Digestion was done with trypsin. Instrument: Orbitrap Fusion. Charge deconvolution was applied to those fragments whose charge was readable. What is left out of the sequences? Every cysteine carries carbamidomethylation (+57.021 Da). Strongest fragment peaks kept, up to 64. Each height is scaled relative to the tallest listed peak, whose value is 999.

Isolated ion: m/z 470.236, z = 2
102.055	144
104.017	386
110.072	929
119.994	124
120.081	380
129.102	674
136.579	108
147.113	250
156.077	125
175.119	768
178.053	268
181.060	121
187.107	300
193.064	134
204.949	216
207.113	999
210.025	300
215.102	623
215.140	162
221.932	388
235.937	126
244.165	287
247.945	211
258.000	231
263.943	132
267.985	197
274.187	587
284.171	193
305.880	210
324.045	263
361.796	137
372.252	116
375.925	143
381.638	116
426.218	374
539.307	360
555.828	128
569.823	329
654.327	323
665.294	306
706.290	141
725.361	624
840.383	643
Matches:
- VDADLNHR (confidence 0.99)
PTMs: none | Elemental formula: C38H62N14O14 | Monoisotopic mass: 938.4570 Da | Intensity explained: 36% | Bond coverage: 6 of 7 | Neutral mass: 938.457 Da | Order taken from the database: N6-H7
Identified fragments: 110.072 H immonium, 175.119 y1, 187.107 a2, 215.102 b2, 426.218 y3, 539.307 y4, 654.327 y5, 725.361 y6, 840.383 y7